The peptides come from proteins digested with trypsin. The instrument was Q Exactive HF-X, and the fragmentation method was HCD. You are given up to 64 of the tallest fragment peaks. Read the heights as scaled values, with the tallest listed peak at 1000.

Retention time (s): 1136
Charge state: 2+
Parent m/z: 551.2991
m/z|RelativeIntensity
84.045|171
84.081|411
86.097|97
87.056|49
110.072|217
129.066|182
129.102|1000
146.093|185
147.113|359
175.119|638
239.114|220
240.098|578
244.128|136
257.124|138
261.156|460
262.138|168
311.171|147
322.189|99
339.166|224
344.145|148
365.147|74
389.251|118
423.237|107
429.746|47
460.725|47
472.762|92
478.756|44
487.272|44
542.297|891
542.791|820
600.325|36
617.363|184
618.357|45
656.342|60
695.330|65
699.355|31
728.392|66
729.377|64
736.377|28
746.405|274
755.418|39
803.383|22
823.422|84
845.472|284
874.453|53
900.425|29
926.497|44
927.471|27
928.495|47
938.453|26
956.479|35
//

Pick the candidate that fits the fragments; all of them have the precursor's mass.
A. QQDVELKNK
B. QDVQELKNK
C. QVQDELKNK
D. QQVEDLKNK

D - QQVEDLKNK. Matched b and y ions per candidate: 7 for A, 4 for B, 6 for C and 9 for D.

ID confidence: near certain, 99%
Assigned peaks: 129.102 y1-H2O, 542.297 p-H2O++, 542.791 p-NH3++, 240.098 b2-NH3, 261.156 y2, 84.081 immonium K-NH3, 147.113 y1, 845.472 y7, 746.405 y6, 339.166 b3-NH3, 239.114 b2-H2O, 617.363 y5, 84.045 immonium E-H2O, 344.145 int. VED, 257.124 b2, 244.128 y2-NH3, 389.251 y3, 423.237 y7++, 86.097 immonium L/I, 728.392 y6-H2O, 695.330 b6-H2O, 729.377 y6-NH3, 87.056 immonium N, 478.756 y8-NH3++, 487.272 y8++, 938.453 b8-NH3